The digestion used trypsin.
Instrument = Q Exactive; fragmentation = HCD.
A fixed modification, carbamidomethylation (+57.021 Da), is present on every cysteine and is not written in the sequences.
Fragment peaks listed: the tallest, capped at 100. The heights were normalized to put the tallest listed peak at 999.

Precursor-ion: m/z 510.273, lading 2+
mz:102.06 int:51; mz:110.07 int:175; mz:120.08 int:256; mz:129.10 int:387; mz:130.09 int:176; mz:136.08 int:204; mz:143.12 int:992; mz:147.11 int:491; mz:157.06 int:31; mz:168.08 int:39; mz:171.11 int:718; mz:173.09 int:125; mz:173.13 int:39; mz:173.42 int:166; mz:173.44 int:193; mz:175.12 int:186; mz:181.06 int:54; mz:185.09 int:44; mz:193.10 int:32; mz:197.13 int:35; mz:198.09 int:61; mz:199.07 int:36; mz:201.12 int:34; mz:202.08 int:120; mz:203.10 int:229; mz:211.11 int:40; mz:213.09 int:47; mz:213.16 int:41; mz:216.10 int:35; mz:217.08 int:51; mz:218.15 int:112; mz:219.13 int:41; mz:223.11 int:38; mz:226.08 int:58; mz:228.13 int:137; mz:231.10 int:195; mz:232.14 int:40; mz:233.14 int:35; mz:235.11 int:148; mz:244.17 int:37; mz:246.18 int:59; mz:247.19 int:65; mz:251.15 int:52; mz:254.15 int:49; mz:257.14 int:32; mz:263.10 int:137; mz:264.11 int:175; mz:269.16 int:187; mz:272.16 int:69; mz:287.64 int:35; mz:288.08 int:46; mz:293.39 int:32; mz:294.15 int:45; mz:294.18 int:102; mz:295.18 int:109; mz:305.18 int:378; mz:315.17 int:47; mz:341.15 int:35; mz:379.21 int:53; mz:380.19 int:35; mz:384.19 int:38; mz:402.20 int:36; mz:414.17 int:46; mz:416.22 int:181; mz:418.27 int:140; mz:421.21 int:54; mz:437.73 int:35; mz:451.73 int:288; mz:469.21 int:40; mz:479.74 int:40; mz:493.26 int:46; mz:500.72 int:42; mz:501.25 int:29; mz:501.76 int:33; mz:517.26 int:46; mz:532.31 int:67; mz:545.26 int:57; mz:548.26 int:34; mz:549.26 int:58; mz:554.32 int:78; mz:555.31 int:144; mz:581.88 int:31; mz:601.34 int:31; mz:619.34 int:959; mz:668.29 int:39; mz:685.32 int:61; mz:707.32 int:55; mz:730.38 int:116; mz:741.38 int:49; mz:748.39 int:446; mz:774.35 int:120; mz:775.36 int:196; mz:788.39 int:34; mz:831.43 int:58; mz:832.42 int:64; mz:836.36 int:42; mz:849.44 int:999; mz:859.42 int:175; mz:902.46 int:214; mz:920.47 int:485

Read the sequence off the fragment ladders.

In neutral form, the 2+ precursor at m/z 510.273 has a mass of 1018.531 Da.

y fragments, read from the C-terminus, starting with one water and one proton (19.018):
y1 147.11: +128.09 = K
y2 218.15: +71.04 = A
y3 305.18: +87.03 = S
y4 418.27: +113.09 = L/I
y5 532.31: +114.04 = N
y6 619.34: +87.03 = S
y7 748.39: +129.05 = E
y8 849.44: +101.05 = T
y9 920.47: +71.03 = A
From the end of the y ladder to the whole peptide (MH+): 99.07 = V

Stepping through the b ions from the N-terminus, beginning from a proton (1.007):
b2 171.11: +170.10 = a mass that would fit A + V, or G + L/I
b3 272.16: +101.05 = T

Calculated mass 1018.529 Da; matched peptide VATESNLSAK. The steps do not tell L from I, so the letters chosen there are not shown by the ladders.

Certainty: secure
Peaks accounted for: imm E 102.06 | y1-H2O 129.10 | y1-NH3 130.09 | a2 143.12 | y1 147.11 | b2 171.11 | internal-AT 173.09 | internal-ES-H2O 199.07 | y2-NH3 201.12 | internal-SN 202.08 | internal-TE-CO 203.10 | internal-TE-H2O 213.09 | internal-ES 217.08 | y2 218.15 | internal-NL 228.13 | internal-TE 231.10 | a3 244.17 | b3-H2O 254.15 | b3 272.16 | y3 305.18 | internal-SNL 315.17 | internal-SNLS 402.20 | y8-H2O++ 416.22 | y4 418.27 | y9-H2O++ 451.73 | prec-NH3++ 501.76 | y5 532.31 | y6-H2O 601.34 | y6 619.34 | y7-H2O 730.38 | y7 748.39 | y8-H2O 831.43 | y8 849.44 | y9-H2O 902.46 | y9 920.47